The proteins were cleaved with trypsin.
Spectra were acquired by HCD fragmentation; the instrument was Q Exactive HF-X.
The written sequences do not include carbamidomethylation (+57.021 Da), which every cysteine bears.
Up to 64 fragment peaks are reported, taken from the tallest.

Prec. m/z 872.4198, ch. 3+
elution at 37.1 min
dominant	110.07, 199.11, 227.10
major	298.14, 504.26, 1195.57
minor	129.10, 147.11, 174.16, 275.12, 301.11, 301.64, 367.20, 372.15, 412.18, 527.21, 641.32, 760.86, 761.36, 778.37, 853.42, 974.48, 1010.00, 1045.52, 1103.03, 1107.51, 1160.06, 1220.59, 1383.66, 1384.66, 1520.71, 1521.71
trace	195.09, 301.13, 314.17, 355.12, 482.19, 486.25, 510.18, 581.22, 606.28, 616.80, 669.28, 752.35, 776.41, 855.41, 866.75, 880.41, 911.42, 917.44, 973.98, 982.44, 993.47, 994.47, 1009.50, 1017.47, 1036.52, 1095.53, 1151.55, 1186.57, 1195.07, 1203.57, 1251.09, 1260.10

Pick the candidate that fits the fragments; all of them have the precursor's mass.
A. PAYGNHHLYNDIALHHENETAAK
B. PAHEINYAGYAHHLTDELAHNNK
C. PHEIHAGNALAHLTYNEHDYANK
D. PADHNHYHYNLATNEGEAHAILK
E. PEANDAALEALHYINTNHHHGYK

Option E: PEANDAALEALHYINTNHHHGYK.

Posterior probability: 0.99
Peak annotations: 227.10 [b2] | 199.11 [a2] | 110.07 [immonium H] | 504.26 [y4] | 298.14 [b3] | 1220.59 [y10] | 1384.66 [y11 iso1] | 527.21 [b5] | 367.20 [y3] | 641.32 [y5] | 1107.51 [y9] | 129.10 [y1-H2O] | 1383.66 [y11] | 1010.00 [y17^2 iso1] | 761.36 [y12^2 iso1] | 1521.71 [y12 iso1] | 301.11 [internal-AND] | 760.86 [y12^2] | 372.15 [internal-ANDA] | 275.12 [internal-HH] | 1520.71 [y12] | 412.18 [b4] | 778.37 [y6] | 147.11 [y1] | 982.44 [b10] | 1195.07 [y21^2] | 1186.57 [y21-NH3^2] | 510.18 [b5-NH3] | 195.09 [internal-HG] | 1009.50 [y17^2] | 1095.53 [b11] | 314.17 [internal-ALE] | 616.80 [b12^2] | 917.44 [y15^2] | 994.47 [y8 iso1] | 301.13 [internal-HY] | 486.25 [y4-H2O] | 993.47 [y8] | 669.28 [b7] | 911.42 [b9] | 1251.09 [y22-NH3^2] | 581.22 [b6-NH3] | 1203.57 [y10-NH3] | 866.75 [precursor-NH3^3] | 752.35 [y12-NH3^2] | 973.98 [y16^2]